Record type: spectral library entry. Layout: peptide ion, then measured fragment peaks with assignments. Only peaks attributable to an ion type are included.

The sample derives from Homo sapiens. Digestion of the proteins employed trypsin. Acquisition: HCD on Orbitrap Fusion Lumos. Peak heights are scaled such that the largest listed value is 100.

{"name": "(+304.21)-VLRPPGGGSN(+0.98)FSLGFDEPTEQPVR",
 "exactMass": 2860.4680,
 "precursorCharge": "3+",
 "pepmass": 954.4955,
 "ions": {"175.1183": [11, "y1"],"305.2134": [6, "intact tag"],"354.2124": [6, "y3-NH3"],"371.2394": [8, "y3"],"404.2823": [8, "b1"],"499.2982": [12, "y4"],"620.8519": [100, "b10++"],"656.4420": [9, "b3-NH3"],"673.4705": [4, "b3"],"785.4416": [4, "b13-H2O++"],"822.9548": [6, "b14++"],"826.4405": [26, "y7"],"937.4733": [6, "y8-H2O"],"948.4986": [4, "precursor-H2O+++"],"1018.5219": [10, "b17++"],"1070.5079": [5, "y9"],"1071.5165": [5, "y9 isotope"],"1095.0122": [8, "y21++"],"1217.5760": [4, "y10"],"1229.6016": [5, "y23++"],"1240.6967": [6, "b10"],"1246.1260": [4, "b21++"],"1274.5990": [13, "y11"],"1344.1720": [4, "b23++"],"1344.6746": [8, "b23++ isotope"],"1474.7158": [8, "y13"],"1621.7854": [69, "y14"],"1736.8140": [4, "y15"]}}
Match confidence: 0.99

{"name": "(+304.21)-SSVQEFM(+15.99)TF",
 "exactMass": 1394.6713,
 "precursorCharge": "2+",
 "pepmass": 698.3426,
 "ions": {"120.0807": [40, "Imm-F"],"166.0860": [11, "y1"],"249.1230": [11, "y2-H2O"],"267.1336": [21, "y2"],"392.2461": [9, "b1"],"396.1583": [15, "y3-H2O"],"461.2677": [5, "b2-H2O"],"479.2784": [21, "b2"],"550.3519": [10, "a3"],"560.3368": [7, "b3-H2O"],"578.3468": [54, "b3"],"678.4106": [6, "a4"],"706.4052": [48, "b4"],"807.4525": [10, "a5"],"835.4479": [100, "b5"],"954.5206": [12, "a6"],"982.5156": [33, "b6"],"1065.5525": [5, "b7-CH4SO"]}}
Match confidence: 0.99

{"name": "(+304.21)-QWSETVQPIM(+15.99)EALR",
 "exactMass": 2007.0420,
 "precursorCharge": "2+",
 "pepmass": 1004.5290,
 "ions": {"175.1186": [6, "y1"],"305.2140": [4, "intact tag"],"359.2396": [5, "y3"],"405.2782": [5, "a1"],"433.2730": [18, "b1"],"488.2827": [3, "y4"],"571.3190": [2, "y5-CH4SO"],"591.3580": [3, "a2"],"619.3522": [6, "b2"],"706.3837": [3, "b3"],"781.4562": [9, "y7-CH4SO"],"835.4272": [7, "b4"],"845.4554": [4, "y7"],"909.5146": [5, "y8-CH4SO"],"918.4639": [1, "b5-H2O"],"936.4752": [7, "b5"],"972.5292": [100, "precursor-CH4SO++"],"973.5125": [2, "y8"],"995.5255": [2, "precursor-H2O++"],"996.0213": [3, "precursor-NH3++"],"1007.5494": [2, "a6"],"1008.5801": [2, "y9-CH4SO"],"1017.5335": [3, "b6-H2O"],"1035.5428": [9, "b6"],"1109.6298": [6, "y10-CH4SO"],"1163.6014": [16, "b7"],"1173.6309": [2, "y10"],"1238.6732": [4, "y11-CH4SO"],"1302.6737": [1, "y11"],"1325.7056": [9, "y12-CH4SO"],"1389.7032": [4, "y12"],"1511.7852": [16, "y13-CH4SO"],"1575.7844": [5, "y13"]}}
Match confidence: 0.95